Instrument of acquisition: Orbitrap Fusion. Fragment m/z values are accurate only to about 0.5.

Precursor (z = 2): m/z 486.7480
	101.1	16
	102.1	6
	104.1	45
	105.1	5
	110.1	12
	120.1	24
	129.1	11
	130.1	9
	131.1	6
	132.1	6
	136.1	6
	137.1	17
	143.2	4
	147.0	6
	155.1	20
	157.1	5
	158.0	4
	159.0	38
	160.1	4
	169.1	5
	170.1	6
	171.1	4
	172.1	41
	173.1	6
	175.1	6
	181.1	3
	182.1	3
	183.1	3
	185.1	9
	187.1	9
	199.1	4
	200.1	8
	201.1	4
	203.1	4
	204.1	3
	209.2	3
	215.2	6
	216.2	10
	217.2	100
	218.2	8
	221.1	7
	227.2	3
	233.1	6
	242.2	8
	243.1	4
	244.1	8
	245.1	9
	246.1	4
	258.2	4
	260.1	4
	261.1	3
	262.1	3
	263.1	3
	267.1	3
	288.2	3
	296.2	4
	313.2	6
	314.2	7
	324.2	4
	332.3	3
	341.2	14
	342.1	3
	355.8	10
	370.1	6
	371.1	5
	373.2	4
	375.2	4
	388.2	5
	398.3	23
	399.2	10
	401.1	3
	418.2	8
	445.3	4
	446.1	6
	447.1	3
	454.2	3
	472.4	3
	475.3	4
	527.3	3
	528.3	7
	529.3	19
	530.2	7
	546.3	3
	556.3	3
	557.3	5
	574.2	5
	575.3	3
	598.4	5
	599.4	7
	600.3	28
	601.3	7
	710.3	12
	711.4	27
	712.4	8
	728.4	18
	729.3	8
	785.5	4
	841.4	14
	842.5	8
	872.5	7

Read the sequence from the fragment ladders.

From precursor m/z 486.7480 and charge 2+, the neutral mass comes to 971.481 Da.

y ions read from the C-terminal end; the starting point is water plus a proton (19.018):
y ion 155.1: +136.1 = an unresolved gap
y ion 341.2: +186.1 = W
y ion 398.3: +57.1 = G
y ion 529.3: +131.0 = M
y ion 600.3: +71.0 = A
y ion 728.4: +128.1 = K/Q
y ion 841.4: +113.0 = L/I
From the end of the y ladder to the whole peptide (MH+): 131.1 = M

b fragments, read from the N-terminus, starting with one proton (1.007):
b2 245.1: +244.1 = possibly D + E, or F + P, or L/I + M, or M(+15.99) + P
b3 373.2: +128.1 = K/Q

These steps get as far as ML(K/Q)AMGW(136.1 Da), leaving the gaps open. Leu and Ile weigh the same, so both are written L.

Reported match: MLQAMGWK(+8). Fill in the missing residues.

- K(+8): calculated 136.109, observed 136.1
Total: 971.481 Da calculated, 971.481 Da from the precursor.

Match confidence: 0.99
Ions assigned:
  137.1 y1-18
  155.1 y1
  159.0 W immonium
  217.2 a2
  227.2 b2-18
  245.1 b2
  324.2 y2-17
  341.2 y2
  373.2 b3
  398.3 y3
  529.3 y4
  530.2 y4 M+1
  557.3 b5-18
  600.3 y5
  601.3 y5 M+1
  710.3 y6-18
  711.4 y6-17
  712.4 y6-17 M+1
  728.4 y6
  729.3 y6 M+1
  841.4 y7
  842.5 y7 M+1